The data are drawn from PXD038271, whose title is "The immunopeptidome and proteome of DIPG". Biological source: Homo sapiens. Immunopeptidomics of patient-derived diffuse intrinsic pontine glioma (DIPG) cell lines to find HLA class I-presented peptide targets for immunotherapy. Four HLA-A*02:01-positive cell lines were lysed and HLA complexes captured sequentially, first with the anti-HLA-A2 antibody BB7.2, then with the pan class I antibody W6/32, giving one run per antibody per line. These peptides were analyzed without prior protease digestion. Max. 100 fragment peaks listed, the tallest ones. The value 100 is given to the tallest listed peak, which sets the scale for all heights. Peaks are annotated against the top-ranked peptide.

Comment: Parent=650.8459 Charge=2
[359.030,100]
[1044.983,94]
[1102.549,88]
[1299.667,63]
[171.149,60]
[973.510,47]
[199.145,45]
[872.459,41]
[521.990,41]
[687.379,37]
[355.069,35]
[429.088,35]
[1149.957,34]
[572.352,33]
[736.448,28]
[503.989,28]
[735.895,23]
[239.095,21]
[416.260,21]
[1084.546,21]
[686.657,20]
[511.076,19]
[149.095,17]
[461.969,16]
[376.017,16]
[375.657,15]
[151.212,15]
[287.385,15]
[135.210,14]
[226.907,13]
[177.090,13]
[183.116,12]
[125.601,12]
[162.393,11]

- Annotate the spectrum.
  y3 +QIR 416.260; y5 +GV 572.352; y6 +D 687.379; y8 +GQ 872.459; y9 +T 973.510; y10 +E 1102.549; b2 +VV 199.145; y10-H2O 1084.546; a2 171.149

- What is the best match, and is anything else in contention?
  VVETGQDGVQIR
Certainty: near certain

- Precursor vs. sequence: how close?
  Error -0.8 ppm vs. calculated m/z 650.8464.

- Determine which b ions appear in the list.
  b2.